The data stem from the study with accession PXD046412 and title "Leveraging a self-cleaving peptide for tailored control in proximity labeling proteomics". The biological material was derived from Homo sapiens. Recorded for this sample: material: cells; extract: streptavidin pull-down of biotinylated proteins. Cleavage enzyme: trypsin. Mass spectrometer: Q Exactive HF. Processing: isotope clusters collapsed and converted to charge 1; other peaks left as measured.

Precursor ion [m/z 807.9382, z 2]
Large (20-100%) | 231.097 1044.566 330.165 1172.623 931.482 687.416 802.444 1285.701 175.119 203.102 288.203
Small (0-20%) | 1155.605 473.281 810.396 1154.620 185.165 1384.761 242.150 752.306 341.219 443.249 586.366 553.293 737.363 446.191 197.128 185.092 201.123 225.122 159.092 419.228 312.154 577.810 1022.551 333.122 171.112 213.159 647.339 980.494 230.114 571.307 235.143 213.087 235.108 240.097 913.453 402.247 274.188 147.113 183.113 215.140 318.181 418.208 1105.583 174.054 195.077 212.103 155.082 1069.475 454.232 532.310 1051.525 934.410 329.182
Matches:
1. TEVIQLEDTLAQVR: 99%
Modified residues: none; Elemental formula: C69H119N19O25; Mass error: -0.4 ppm; Intensity explained: 75%; Bond coverage: 12 of 13; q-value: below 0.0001; Order not fixed by the main ion series: T1-E2
Fragment matches: y1 at 175.119, internal VI-CO at 185.165, internal TL-H2O at 197.128, a2 at 203.102, b2-H2O at 213.087, internal VI at 213.159, internal TL at 215.140, b2 at 231.097, internal IQ at 242.150, y2 at 274.188, b3-H2O at 312.154, b3 at 330.165, internal VIQ at 341.219, y3 at 402.247, b4 at 443.249, y4 at 473.281, b5-H2O at 553.293, b5 at 571.307, y10-H2O(2+) at 577.810, y5 at 586.366, y6 at 687.416, y7 at 802.444, y8 at 931.482, y9 at 1044.566, y10-H2O at 1154.620, y10-NH3 at 1155.605, y10 at 1172.623, y11 at 1285.701